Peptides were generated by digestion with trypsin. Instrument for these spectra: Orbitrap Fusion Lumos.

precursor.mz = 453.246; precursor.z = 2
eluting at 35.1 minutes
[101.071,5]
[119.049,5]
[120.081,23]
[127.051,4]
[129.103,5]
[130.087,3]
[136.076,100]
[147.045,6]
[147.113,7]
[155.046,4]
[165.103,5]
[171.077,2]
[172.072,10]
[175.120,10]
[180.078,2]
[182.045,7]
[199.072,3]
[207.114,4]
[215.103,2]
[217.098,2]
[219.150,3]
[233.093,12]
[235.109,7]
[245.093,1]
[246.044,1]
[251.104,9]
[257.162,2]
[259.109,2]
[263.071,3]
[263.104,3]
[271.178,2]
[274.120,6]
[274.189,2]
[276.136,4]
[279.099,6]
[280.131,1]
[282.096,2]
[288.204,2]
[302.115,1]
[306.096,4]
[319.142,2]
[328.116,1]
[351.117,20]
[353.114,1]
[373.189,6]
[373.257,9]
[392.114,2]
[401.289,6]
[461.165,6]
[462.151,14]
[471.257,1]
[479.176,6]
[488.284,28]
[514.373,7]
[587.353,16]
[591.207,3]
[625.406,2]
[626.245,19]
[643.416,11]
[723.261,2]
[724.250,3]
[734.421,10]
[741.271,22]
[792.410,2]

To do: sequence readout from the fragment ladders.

Precursor at m/z 453.246 and 2+, hence neutral mass 904.477 Da.

y series read C-terminus first; origin at water plus a proton (19.018):
y1 175.120: +156.102 = R
y2 274.189: +99.069 = V
y3 373.257: +99.068 = V
y4 488.284: +115.027 = a gap consistent with D
y5 587.353: +99.069 = V
y6 734.421: +147.068 = F
How far from the last y ion to MH+? 171.06 = a gap consistent with G + N

In the b series, reading runs from the N-terminus and begins at a proton (1.007):
b2 172.072: +171.065 = a gap consistent with G + N
b3 319.142: +147.070 = F

Combined: {171.065}FV{115.027}VVR. These steps give only the mass of each gap.

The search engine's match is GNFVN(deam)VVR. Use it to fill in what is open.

GN weighs 171.064, for the gap of 171.065.
N(deam) weighs 115.027, for the gap of 115.027.
The whole peptide comes to 904.477 Da, against 904.477 measured.

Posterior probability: 99%
Explained peaks: immonium F at 120.08; b2-NH3 at 155.05; b2 at 172.07; y1 at 175.12; y2-NH3 at 257.16; y2 at 274.19; b3-NH3 at 302.12; b3 at 319.14; y3 at 373.26; y4-NH3 at 471.26; y4 at 488.28; y5 at 587.35; y6 at 734.42